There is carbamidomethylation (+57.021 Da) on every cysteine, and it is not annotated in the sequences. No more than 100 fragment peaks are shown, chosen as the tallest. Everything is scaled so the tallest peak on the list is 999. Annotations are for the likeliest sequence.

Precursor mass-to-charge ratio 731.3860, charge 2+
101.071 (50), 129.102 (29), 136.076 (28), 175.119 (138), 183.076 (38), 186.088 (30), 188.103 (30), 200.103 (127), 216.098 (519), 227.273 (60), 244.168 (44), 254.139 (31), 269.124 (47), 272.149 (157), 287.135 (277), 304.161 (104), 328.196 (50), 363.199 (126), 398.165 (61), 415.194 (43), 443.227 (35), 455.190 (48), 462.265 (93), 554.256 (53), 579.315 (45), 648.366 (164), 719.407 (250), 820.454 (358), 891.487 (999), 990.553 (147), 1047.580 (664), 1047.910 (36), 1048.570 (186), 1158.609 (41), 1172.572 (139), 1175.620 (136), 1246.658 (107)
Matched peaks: y1+ = 175.119; y3+ = 363.199; y4+ = 462.265; y6+ = 648.366; y7+ = 719.407; y8+ = 820.454; y9+ = 891.487; y10+ = 990.553; y11+ = 1047.580; y12+ = 1175.620; y13+ = 1246.658; b2+ = 216.098; b3+ = 287.135; b4+ = 415.194; y12-NH3+ = 1158.609; y12-H2O++ = 579.315; b3-H2O+ = 269.124; b4-NH3+ = 398.165; b5-NH3+ = 455.190; b6-NH3+ = 554.256; a2+ = 188.103; NA internal = 186.088; AQ internal = 200.103; imm. Q = 101.071
Sequence: TNAQGVATASVVSTR (confidence 0.99)
Modifications: none; Precursor error: -0.6 ppm; Share of listed intensity explained: 83%; From protein: Bacterial Ig-like domain (Group 1)/fibronectin type III domain protein (MXAN_5837, Q1D049); Protein's organism: Myxococcus xanthus; Stretches of unproven order: T1-N2, S10-V11, S13-T14

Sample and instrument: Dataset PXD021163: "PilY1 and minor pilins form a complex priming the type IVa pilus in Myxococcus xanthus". The sample derives from Myxococcus xanthus DK 1622. Proteins were subjected to digestion with trypsin. MS used: Q Exactive.